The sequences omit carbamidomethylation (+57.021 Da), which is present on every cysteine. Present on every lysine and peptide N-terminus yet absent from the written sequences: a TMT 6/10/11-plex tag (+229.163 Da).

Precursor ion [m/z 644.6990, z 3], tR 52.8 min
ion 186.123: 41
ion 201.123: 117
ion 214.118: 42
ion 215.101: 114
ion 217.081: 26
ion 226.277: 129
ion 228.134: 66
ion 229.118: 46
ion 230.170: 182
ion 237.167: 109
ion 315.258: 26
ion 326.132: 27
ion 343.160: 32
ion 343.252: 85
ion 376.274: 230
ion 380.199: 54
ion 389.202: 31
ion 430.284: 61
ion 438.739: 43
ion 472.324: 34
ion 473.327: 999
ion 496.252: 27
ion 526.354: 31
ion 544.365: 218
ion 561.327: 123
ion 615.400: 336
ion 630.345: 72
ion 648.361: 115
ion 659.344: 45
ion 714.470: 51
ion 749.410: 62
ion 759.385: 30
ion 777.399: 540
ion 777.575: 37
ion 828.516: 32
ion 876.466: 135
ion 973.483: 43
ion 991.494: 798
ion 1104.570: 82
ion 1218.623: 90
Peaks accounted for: int. NV-CO 186.123, int. EV-CO 201.123, int. NV 214.118, int. VD 215.101, int. SE 217.081, int. LN 228.134, int. EV 229.118, cleaved tag 230.170, y2²⁺ 237.167, a1 315.258, int. DLN 343.160, b1 343.252, y1 376.274, b2 430.284, y2 473.327, y3-H2O 526.354, y3 544.365, b3 561.327, y4 615.400, b4-H2O 630.345, b4 648.361, y5 714.470, b5-H2O 759.385, b5 777.399, y6 828.516, b6 876.466, b7-H2O 973.483, b7 991.494, b8 1104.570, b9 1218.623
Proposed peptide: ISMSEVDLNVAAPK (prob. 0.99)
PTMs: only the fixed ones
Chemical formula: C79[13C]8H148N18[15N]2O26S
Matched intensity: 91%
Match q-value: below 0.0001
From protein: Neuroblast differentiation-associated protein AHNAK (AHNAK, Q09666)
Protein positions: 569-582
Organism: Homo sapiens
Precursor neutral mass: 1931.075 Da
Order not shown by the fragments: none

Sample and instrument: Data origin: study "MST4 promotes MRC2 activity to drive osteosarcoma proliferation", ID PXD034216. The sample was taken from Homo sapiens. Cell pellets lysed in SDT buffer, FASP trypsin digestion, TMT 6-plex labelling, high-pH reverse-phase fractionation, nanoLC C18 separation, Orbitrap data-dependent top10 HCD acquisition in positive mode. Sample details: strain: SaOS-2; material: osteosarcoma cells; tmt mix: MST4 overexpression and empty vector control, three replicates each. The protease here was trypsin. Recorded with HCD fragmentation (instrument: Orbitrap Fusion).